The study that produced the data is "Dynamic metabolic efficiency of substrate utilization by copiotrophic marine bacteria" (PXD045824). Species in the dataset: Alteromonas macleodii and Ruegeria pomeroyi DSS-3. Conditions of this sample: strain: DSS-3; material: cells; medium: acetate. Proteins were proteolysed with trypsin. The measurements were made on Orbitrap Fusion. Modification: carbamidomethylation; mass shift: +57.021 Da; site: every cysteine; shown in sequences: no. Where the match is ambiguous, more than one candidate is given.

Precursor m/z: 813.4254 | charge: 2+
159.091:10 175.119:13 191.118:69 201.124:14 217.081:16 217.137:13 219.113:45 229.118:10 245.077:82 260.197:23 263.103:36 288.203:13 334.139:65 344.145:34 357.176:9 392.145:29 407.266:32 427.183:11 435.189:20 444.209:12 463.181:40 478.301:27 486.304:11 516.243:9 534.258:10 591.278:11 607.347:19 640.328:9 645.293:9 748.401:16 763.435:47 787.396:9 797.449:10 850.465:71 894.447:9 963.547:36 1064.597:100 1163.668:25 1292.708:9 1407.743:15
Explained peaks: {"y2 +LK": 260.20, "y3 +F": 407.27, "y4 +A": 478.30, "y5 +E": 607.35, "y7 +GV": 763.44, "y8 +S": 850.47, "y9 +L": 963.55, "y10 +T": 1064.60, "y11 +V": 1163.67, "y12 +E": 1292.71, "y13 +D": 1407.74, "b2 +AF": 219.11, "b3 +D": 334.14, "b4 +E": 463.18, "b6-H2O": 645.29, "a2": 191.12, "a4": 435.19, "VT internal": 201.12, "DE-CO internal": 217.08, "EV internal": 229.12, "DE internal": 245.08, "FD internal": 263.10, "DEV internal": 344.15, "GVEA internal": 357.18, "FDE internal": 392.15}
Ranking:
- AFDEVTLSGVEAFLK	almost certain
Modified residues: none; Share of listed intensity explained: 84%; Bond coverage: 11 of 14